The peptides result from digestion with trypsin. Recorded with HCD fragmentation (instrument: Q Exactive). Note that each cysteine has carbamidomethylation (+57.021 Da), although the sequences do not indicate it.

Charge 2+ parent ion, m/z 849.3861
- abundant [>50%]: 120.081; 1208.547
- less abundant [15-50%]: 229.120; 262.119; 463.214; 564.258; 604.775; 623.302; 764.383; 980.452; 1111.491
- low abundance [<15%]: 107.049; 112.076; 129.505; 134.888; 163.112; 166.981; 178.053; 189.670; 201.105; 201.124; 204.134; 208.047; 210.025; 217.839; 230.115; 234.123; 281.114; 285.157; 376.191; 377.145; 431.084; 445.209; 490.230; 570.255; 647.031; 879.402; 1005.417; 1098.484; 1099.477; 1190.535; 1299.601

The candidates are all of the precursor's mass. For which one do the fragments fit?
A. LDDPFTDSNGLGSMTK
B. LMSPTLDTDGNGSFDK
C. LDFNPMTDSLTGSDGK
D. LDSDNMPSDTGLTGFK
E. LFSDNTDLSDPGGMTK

Candidate C. For the b and y ions, the match counts are 2 for A, 0 for B, 12 for C, 1 for D and 1 for E.

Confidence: 0.99
Ion assignments:
y2: 204.134
y5: 463.214
y6: 564.258
y8: 764.383
y9: 879.402
y10: 980.452
y11: 1111.491
y12: 1208.547
y12(2+): 604.775
b2: 229.120
b3: 376.191
b4: 490.230
y5-H2O: 445.209
y12-H2O: 1190.535
b5-NH3: 570.255
a2: 201.124
int. FN-CO: 234.123
int. FN: 262.119
int. DFN: 377.145
immonium F: 120.081